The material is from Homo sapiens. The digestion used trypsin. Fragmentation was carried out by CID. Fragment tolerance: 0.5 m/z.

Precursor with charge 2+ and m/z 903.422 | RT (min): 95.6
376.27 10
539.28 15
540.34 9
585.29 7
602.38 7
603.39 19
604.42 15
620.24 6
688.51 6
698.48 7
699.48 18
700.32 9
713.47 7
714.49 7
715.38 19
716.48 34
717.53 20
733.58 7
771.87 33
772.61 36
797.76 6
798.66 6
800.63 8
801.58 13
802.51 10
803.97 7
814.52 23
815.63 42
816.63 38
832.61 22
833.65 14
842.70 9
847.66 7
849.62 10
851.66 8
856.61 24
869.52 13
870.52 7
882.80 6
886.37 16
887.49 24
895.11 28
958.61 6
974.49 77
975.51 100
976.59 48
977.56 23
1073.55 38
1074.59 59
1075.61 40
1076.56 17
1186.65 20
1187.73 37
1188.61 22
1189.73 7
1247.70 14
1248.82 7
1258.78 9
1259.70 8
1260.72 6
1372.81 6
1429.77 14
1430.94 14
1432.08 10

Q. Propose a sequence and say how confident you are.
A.
1. TYLGNALVC[Carbamidomethyl]TC[Propionamide]YGGSR (confidence 0.90)

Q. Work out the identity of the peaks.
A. 376.27 [y4+], 539.28 [y5+], 602.38 [b6-H2O+], 603.39 [b6-NH3+], 713.47 [y6+], 716.48 [b7-NH3+], 717.53 [b7-NH3+ isotope], 733.58 [b7+], 814.52 [y7+ or b8-H2O+], 832.61 [b8+], 833.65 [b8+ isotope], 974.49 [y8+], 975.51 [b9-NH3+], 976.59 [b9-NH3+ isotope], 1073.55 [y9+], 1186.65 [y10+]

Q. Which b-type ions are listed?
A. b7 and b8.

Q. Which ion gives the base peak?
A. It is b9-NH3+ at m/z 975.51: the first 9 residues (TYLGNALVC), charge 1+ after loss of ammonia.

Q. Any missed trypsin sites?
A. No missed sites.

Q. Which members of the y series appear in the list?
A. y4, y5, y6, y8, y9 and y10.